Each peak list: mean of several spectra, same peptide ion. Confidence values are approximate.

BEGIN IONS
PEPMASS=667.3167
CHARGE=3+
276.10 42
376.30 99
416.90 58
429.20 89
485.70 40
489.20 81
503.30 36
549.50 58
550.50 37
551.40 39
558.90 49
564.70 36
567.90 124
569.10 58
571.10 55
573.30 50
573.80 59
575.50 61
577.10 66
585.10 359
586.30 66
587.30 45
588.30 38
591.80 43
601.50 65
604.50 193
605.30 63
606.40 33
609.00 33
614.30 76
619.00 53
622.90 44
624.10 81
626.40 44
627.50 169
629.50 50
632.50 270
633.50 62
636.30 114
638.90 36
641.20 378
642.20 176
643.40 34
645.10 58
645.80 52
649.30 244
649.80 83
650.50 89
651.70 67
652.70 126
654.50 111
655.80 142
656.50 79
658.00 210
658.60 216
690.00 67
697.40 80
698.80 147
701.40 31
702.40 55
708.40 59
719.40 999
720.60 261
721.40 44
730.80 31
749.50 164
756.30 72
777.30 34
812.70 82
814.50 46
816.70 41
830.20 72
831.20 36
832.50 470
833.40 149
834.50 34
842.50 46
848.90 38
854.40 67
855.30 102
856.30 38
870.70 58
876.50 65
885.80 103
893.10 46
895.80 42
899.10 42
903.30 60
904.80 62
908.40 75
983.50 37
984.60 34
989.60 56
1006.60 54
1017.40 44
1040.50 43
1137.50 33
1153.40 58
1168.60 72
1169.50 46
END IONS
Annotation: y3 +NSR 376.30; y4 +L 489.20; y5 +D 604.50; y6 +D 719.40; y7 +I 832.50; y12^2 652.70; b5 697.40; b7 +SA 855.30; b8 +Q 983.50; b10 +NA 1168.60; b10^2 585.10; b11^2 +I 641.20; b12^2 +D 698.80; b11-H2O^2 632.50; y6 iso1 720.60; y7 iso1 833.40; b7 iso1 856.30; b10 iso1 1169.50
Rank 1: FKYEESAQNAIDDLNSR (confidence 99%)
Modified residues: none
Chemical formula: C85H130N24O32
Bond coverage: 8 of 16
Protein: Splicing factor U2AF 23 kDa subunit (SPAP8A3.06, Q09176)
Species: Schizosaccharomyces pombe

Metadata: Organism(s): Schizosaccharomyces pombe. The technique used to fragment the peptides was CID. Expect fragment mass errors of up to 0.5 m/z.